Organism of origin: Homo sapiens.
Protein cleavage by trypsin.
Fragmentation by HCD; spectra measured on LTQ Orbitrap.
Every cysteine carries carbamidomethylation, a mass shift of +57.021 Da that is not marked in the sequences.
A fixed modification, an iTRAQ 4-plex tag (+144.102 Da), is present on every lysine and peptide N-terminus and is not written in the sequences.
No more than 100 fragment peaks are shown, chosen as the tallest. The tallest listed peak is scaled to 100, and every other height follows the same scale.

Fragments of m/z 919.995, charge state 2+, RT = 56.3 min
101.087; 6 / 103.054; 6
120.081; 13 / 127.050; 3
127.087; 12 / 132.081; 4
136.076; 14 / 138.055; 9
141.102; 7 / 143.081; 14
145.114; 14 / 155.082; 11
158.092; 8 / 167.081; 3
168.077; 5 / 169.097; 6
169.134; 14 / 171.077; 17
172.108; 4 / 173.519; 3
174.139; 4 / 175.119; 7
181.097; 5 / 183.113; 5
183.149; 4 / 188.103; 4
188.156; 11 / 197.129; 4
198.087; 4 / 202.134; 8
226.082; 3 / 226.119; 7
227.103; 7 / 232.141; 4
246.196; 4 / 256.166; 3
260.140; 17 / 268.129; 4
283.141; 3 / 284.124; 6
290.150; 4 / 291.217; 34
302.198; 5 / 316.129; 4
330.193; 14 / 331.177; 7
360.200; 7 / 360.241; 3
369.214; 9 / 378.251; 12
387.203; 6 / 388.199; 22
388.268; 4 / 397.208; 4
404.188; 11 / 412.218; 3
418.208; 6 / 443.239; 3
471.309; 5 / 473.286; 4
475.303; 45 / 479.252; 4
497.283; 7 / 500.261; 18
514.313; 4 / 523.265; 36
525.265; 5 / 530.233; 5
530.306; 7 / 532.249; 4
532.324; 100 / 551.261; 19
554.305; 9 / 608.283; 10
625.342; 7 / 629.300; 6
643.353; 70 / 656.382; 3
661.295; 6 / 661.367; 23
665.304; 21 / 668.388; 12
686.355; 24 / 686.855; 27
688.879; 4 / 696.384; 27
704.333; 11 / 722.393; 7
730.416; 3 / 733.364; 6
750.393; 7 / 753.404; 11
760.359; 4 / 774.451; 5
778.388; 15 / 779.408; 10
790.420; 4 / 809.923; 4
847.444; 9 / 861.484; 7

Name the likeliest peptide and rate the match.
DAGYGGLSLSIEGPSK (confidence 99%)

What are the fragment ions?
| m/z | ion |
|---|---|
| 291.217 | y1 +K |
| 378.251 | y2 +S |
| 475.303 | y3 +P |
| 532.324 | y4 +G |
| 661.367 | y5 +E |
| 774.451 | y6 +I |
| 861.484 | y7 +S |
| 260.140 | b1 +D |
| 331.177 | b2 +A |
| 388.199 | b3 +G |
| 551.261 | b4 +Y |
| 608.283 | b5 +G |
| 665.304 | b6 +G |
| 778.388 | b7 +L |
| 360.241 | y2-H2O |
| 514.313 | y4-H2O |
| 643.353 | y5-H2O |
| 232.141 | a1 |
| 360.200 | a3 |
| 523.265 | a4 |
| 750.393 | a7 |
| 127.087 | int. GP-CO |
| 155.082 | int. GP |
| 284.124 | int. EGP |
| 397.208 | int. IEGP |
| 136.076 | imm(Y) |

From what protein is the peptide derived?
Filamin-A (FLNA, P21333), residues 2074 to 2089.

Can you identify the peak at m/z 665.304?
That peak, m/z 665.304, is b6: the first 6 residues (DAGYGG), charge 1+.